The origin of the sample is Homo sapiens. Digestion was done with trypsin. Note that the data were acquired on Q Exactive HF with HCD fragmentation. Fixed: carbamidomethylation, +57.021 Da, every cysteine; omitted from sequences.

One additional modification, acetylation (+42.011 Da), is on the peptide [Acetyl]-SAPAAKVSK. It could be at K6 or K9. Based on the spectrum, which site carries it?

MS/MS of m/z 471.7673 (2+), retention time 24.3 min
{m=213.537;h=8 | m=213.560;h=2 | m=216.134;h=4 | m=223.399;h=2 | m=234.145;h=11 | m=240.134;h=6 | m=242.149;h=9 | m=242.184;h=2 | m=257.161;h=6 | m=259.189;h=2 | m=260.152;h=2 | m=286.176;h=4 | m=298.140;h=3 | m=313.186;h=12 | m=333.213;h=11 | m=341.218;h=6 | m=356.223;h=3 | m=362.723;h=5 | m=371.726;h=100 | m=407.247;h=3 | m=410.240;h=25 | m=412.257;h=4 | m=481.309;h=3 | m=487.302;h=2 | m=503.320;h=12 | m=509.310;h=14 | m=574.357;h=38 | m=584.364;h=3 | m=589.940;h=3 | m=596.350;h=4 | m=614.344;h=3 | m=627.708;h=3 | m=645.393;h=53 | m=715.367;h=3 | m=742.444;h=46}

With the modification at K6, the peptide reads [Acetyl]-SAPAAK[Acetyl]VSK. The site that agrees with y2+ at 234.145 and y3+ at 333.213 is K6 and not K9.

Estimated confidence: near certain, 99%
Fragment matches: y2+ = 234.145 | y3+ = 333.213 | y4+ = 503.320 | y5+ = 574.357 | y6+ = 645.393 | y7+ = 742.444 | y7++ = 371.726 | y8++ = 407.247 | b3+ = 298.140 | y2-H2O+ = 216.134 | y7-H2O++ = 362.723 | internal APA = 240.134 | internal AK[Acetyl] = 242.149 | internal AAK[Acetyl] = 313.186 | internal AK[Acetyl]V = 341.218 | internal PAAK[Acetyl] = 410.240 | internal AAK[Acetyl]V = 412.257 | internal PAAK[Acetyl]V = 509.310